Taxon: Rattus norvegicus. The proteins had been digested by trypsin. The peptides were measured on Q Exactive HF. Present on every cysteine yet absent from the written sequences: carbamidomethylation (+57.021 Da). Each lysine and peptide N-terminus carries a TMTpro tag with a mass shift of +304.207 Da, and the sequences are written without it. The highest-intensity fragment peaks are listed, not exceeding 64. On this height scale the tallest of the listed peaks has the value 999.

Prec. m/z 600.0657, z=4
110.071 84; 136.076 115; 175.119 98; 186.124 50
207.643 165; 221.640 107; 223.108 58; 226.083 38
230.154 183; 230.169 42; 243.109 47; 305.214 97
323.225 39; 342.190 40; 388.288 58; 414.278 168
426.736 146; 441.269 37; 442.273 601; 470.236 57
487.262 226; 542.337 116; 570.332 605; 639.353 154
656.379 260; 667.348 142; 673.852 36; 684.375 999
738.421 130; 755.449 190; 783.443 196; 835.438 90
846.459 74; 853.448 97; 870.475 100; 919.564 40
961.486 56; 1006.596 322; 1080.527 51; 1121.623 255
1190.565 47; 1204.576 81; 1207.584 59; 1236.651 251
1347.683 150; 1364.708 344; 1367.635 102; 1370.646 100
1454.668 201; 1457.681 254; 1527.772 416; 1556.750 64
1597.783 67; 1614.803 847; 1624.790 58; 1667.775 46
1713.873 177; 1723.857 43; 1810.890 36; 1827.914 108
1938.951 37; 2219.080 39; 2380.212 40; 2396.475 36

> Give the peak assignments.
y1 +R	175.12
y4 +PSQ	487.26
y5 +K	919.56
y6 +S	1006.60
y7 +D	1121.62
y8 +D	1236.65
y9 +Q	1364.71
y10 +Y	1527.77
y11 +S	1614.80
y12 +V	1713.87
y13 +N	1827.91
b1 +H	442.27
b1++	221.64
b2 +Q	570.33
b3 +N	684.38
b4 +V	783.44
b5 +S	870.48
y4-NH3	470.24
y9-NH3	1347.68
y9-H2O++	673.85
y11-NH3	1597.78
y13-NH3	1810.89
y14-NH3	1938.95
b3-NH3	667.35
b5-NH3	853.45
b5-H2O++	426.74
a1	414.28
a2	542.34
a3	656.38
a4	755.45
int(QN)	243.11
H immonium	110.07
Y immonium	136.08
cleaved tag	305.21

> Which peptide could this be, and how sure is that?
HQNVSYQDDSKPSQR (confidence 99%)

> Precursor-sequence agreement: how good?
Calculated m/z: 600.0655; error: +0.3 ppm.

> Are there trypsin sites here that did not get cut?
There are none.